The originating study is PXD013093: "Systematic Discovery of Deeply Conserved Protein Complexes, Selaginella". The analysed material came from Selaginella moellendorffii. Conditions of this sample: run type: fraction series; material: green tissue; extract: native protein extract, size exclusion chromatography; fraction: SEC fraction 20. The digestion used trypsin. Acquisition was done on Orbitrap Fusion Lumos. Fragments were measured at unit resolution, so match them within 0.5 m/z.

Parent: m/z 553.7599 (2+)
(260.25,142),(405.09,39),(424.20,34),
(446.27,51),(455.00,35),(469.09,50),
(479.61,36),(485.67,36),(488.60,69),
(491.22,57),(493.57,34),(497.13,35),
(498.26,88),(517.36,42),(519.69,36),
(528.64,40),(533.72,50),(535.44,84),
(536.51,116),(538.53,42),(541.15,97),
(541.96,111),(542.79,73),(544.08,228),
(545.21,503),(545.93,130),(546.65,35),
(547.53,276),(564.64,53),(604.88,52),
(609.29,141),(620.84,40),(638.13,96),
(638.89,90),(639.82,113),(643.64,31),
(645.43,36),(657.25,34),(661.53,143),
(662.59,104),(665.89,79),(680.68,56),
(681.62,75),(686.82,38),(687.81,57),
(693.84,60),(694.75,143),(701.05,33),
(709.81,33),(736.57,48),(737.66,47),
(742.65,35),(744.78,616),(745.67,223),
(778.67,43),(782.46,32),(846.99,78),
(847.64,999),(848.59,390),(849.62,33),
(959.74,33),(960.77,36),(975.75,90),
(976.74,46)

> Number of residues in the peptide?
A total of 8 residues.

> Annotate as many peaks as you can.
498.26 [y4], 661.53 [y5], 847.64 [y6], 975.75 [y7], 260.25 [b2], 446.27 [b3], 609.29 [b4], 545.21 [prec-H2O²⁺], 848.59 [y6 13C], 976.74 [y7 13C]

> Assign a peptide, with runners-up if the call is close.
{"MQWYGFFK": "firm, 99%"}

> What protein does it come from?
Zeaxanthin epoxidase, chloroplastic (Zep1-1, D8RMD9), residues 309 to 316; the same sequence is also encoded elsewhere (other genes: 1).